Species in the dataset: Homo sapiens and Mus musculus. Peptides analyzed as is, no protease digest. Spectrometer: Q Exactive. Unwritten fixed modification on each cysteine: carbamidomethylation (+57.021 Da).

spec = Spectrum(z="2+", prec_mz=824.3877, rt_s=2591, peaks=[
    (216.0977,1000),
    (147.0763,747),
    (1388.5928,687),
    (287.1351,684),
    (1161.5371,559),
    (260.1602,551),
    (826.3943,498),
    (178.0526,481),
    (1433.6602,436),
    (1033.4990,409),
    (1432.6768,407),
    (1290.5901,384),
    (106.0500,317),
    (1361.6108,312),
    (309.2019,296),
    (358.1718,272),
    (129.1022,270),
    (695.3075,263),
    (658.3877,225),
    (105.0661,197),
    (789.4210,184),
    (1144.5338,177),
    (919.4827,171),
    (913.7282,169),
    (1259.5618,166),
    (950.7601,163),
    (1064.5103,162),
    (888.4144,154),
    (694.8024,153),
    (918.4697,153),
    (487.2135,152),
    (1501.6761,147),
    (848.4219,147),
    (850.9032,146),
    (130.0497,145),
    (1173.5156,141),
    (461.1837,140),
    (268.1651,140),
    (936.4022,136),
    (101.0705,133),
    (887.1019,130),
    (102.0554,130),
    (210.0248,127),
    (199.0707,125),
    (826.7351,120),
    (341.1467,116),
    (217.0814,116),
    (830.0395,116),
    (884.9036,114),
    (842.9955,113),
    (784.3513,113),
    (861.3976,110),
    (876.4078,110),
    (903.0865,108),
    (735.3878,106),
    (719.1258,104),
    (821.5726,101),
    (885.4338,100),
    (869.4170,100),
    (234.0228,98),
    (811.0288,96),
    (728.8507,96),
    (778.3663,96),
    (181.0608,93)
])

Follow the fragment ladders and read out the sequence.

Neutral mass 1646.761 Da (precursor m/z 824.3877, 2+).

y series (read from the C-terminus; start 19.018, water plus a proton):
y1 147.0763: +128.0585 = Q
y2 260.1602: +113.0839 = L/I
y(n) 658.3877: +398.2275 = a gap that this step does not resolve
y(n) 789.4210: +131.0333 = M
y(n) 918.4697: +129.0487 = E
y(n) 1033.4990: +115.0293 = D
y(n) 1290.5901: +257.0911 = a gap consistent with C(+57.02) + P, or E + Q
y(n) 1361.6108: +71.0207 = A
From the last y ion up to MH+: 286.16 = a gap that this step does not resolve

b ions: N-terminus first, starting mass one proton (1.007):
b2 216.0977: +215.0904 = a gap consistent with N + T, or Q + S
b3 287.1351: +71.0374 = A
b4 358.1718: +71.0367 = A
b5 487.2135: +129.0417 = E
b(n) 1259.5618: +772.3483 = a gap that this step does not resolve
b(n) 1388.5928: +129.0310 = E
b(n) 1501.6761: +113.0833 = L/I
Interval from the last b ion to the full peptide (MH+ less H2O): 128.08 = Q

b 487.2135 plus y 1033.4990 differs from the neutral mass plus two protons by 128.06 = Q
b 1259.5618 plus y 658.3877 differs from the neutral mass plus two protons by 269.17 = a gap consistent with L/I + R

These singly charged ions give only part of the sequence: [215.0904]AAEQDEM[269.17]ELQ. L is written for L/I.

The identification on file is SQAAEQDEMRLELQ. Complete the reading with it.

SQ accounts for the 215.0904 gap (calc. 215.091).
RL accounts for the 269.17 gap (calc. 269.185).
The peptide's calculated mass is 1646.757 Da.

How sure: high
Peaks accounted for:
147.0763 y(1)
260.1602 y(2)
658.3877 y(5)
789.4210 y(6)
918.4697 y(7)
1033.4990 y(8)
1161.5371 y(9)
1290.5901 y(10)
1361.6108 y(11)
1432.6768 y(12)
216.0977 b(2)
287.1351 b(3)
358.1718 b(4)
487.2135 b(5)
1259.5618 b(11)
1388.5928 b(12)
694.8024 b(12)++
1501.6761 b(13)
130.0497 y(1)-NH3
1144.5338 y(9)-NH3
199.0707 b(2)-NH3
341.1467 b(4)-NH3
101.0705 imm(Q)
102.0554 imm(E)